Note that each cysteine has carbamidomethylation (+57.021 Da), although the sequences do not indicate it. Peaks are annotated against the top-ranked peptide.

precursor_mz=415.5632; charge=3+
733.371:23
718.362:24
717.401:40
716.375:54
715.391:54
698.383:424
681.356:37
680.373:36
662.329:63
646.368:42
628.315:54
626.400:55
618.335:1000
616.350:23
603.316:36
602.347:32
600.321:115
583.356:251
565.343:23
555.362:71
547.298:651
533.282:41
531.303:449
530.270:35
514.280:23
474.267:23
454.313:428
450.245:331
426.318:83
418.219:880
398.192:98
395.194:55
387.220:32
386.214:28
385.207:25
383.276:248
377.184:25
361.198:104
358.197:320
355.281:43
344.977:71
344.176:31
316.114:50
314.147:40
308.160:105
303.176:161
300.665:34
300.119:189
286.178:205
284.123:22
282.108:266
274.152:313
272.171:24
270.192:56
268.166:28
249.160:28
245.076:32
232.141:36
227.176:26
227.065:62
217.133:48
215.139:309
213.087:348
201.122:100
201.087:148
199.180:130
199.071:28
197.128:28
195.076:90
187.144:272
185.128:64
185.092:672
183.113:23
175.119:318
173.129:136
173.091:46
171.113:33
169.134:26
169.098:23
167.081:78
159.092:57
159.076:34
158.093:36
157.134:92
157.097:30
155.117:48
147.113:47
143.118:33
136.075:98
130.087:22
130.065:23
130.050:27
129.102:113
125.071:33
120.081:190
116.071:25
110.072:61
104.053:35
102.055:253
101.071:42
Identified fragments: y1 +R (175.119), y2 +Q (303.176), y3 +F (450.245), y4 +P (547.298), y4^2+ (274.152), y5 +D (662.329), b2 +RL (270.192), b3 +L (383.276), b4 +A (454.313), b5 +E (583.356), b6 +D (698.383), y1-NH3 (158.093), y4-NH3 (530.270), b5-H2O (565.343), b6-H2O (680.373), b6-NH3 (681.356), a3 (355.281), a4 (426.318), a5 (555.362), internal AED (316.114), immonium Q (101.071), immonium E (102.055), immonium F (120.081)
Candidates, best first: {"RLLAEDPFQR": "very high"}
Monoisotopic mass: 1243.6673 Da; Error: +0.4 ppm; Explained intensity: 33%; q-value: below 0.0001; Precursor neutral mass: 1243.668 Da; Residues whose order the peaks leave open: R1-L2
Another precursor seems to contribute: DPSLGWR (2+, m/z 415.71): b2 (213.087), b3 (300.119), y2 (361.198), y3 (418.219), y4 (531.303), y5 (618.335), y6 (715.391)

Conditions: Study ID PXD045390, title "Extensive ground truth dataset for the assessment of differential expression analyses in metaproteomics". A ground-truth metaproteomics dataset built to benchmark statistical methods for differential protein abundance. Six microbes were grown in biological quadruplicate under one or two conditions (temperature, light, medium, or closely related strains) and their peptides were mixed at defined ratios into three background matrices (mouse feces, sterile corn root, gnotobiotic mouse feces), giving 13 mixes of different complexity in quadruplicate; pure cultures were also measured. Digestion of the proteins employed trypsin. MS instrument: Orbitrap Exploris 480 | fragmentation: HCD.